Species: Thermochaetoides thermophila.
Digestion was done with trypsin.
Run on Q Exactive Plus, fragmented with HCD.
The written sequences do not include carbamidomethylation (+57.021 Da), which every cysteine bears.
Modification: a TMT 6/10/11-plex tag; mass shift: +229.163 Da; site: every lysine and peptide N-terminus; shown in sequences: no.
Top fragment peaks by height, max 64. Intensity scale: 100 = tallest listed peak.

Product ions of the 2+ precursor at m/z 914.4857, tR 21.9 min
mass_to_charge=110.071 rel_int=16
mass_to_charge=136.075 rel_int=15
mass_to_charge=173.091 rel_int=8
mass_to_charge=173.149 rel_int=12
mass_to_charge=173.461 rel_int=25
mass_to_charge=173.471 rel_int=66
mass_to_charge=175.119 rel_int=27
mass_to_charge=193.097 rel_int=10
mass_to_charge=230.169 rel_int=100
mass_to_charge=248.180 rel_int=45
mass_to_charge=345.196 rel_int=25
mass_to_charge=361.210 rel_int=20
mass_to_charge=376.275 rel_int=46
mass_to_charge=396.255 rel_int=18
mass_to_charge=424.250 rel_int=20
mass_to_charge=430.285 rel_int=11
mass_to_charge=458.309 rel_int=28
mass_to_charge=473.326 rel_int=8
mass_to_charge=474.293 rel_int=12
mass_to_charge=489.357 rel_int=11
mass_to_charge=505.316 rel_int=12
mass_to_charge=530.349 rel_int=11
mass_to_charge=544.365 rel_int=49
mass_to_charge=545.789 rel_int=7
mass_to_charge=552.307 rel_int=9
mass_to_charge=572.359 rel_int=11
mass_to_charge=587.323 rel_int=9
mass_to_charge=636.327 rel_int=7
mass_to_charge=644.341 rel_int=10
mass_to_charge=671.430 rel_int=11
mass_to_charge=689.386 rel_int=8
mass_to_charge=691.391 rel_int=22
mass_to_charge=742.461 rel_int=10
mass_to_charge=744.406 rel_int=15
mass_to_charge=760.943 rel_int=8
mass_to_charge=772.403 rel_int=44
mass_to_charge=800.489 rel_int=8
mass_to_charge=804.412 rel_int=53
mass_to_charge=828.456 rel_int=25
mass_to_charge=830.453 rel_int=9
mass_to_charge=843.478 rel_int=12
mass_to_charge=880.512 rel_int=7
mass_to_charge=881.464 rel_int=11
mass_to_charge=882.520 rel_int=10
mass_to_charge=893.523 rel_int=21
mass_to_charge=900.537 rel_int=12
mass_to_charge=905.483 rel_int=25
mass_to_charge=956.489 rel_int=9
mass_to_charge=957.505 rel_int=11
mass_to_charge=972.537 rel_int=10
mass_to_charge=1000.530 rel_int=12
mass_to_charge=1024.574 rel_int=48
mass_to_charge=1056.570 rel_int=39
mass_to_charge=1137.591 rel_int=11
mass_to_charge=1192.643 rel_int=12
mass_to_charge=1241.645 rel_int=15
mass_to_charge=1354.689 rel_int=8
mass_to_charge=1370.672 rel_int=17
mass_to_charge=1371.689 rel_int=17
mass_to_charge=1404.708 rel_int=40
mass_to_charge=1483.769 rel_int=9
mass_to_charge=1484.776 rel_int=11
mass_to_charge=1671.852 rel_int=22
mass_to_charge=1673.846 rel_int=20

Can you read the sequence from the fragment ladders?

A precursor at m/z 914.4857 with charge 2+ means a neutral mass of 1826.957 Da.

y series from the C-terminal end, starting value H2O + H+ (19.018):
y1 376.275: +357.257 = K(+229.16)
y2 505.316: +129.041 = E
y3 691.391: +186.075 = W
y4 828.456: +137.065 = H
y6 1024.574: +196.118 = maybe P + V; order not shown
y(n) 1354.689: +330.115 = an unread stretch
Taking the last y ion from MH+ leaves 473.28 = maybe F + P, or L/I + M, after taking off the terminal +229.16; order not shown

We read the b series from the N-terminus, starting from a proton (1.007):
b1 361.210: +360.203 = M with the terminal +229.16
b2 474.293: +113.083 = L/I
b4 689.386: +215.093 = maybe N + T, or Q + S; order not shown
b5 804.412: +115.026 = D
b7 1000.530: +196.118 = maybe P + V; order not shown
b8 1137.591: +137.061 = H
Delta mass, final b ion to full peptide (MH+ minus water): 672.36 = an unread stretch

Result: ML[215.093 Da]D[196.118 Da]HWEK, incomplete where a mass is shown. Each L may be isoleucine.

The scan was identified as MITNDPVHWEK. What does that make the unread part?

215.093: TN, 215.091 by calculation
196.118: PV, 196.121 by calculation
Peptide mass: 1826.975 Da (calculated).

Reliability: fairly high, 90%
Explained peaks: 230.169 -> intact tag, 804.412 -> b5, 1024.574 -> y6, 376.275 -> y1, 905.483 -> prec-H2O++, 828.456 -> y4, 691.391 -> y3, 361.210 -> b1, 110.071 -> Imm-H, 505.316 -> y2, 474.293 -> b2, 1000.530 -> b7, 1137.591 -> b8, 972.537 -> a7, 689.386 -> b4, 1354.689 -> y9